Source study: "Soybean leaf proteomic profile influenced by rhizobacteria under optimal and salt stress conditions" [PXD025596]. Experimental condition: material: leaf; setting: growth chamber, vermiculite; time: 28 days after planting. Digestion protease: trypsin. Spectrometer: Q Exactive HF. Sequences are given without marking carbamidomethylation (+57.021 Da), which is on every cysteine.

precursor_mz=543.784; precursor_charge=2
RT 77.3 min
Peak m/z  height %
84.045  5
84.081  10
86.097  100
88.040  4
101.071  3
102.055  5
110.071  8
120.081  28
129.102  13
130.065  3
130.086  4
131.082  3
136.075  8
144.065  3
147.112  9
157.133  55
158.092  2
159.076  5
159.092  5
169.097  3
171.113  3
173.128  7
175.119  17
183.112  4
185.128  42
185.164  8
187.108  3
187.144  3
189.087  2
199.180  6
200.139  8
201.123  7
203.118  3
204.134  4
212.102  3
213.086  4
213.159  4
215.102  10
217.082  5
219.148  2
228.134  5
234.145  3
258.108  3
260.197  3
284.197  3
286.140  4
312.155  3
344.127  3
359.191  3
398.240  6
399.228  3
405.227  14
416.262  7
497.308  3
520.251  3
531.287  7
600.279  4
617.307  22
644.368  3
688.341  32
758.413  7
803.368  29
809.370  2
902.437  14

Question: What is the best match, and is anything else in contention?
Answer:
1. ALVDAPDMVR (confident, 99%)

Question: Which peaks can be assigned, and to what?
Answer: 86.10: imm L/I, 88.04: imm D, 157.13: a2, 158.09: y1-NH3, 169.10: internal AP, 175.12: y1, 185.13: b2, 185.16: internal LV-CO, 187.11: internal VD-CO, 213.09: internal PD, 213.16: internal LV, 215.10: internal VD, 284.20: b3, 286.14: internal VDA, 344.13: internal PDM, 405.23: y3, 520.25: y4, 600.28: y5-NH3, 617.31: y5, 688.34: y6, 803.37: y7, 902.44: y8

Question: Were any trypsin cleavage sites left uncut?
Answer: No site was missed.

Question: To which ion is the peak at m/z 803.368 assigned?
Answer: The annotation at m/z 803.368 is y7, which stands for the last 7 residues (DAPDMVR), charge 1+.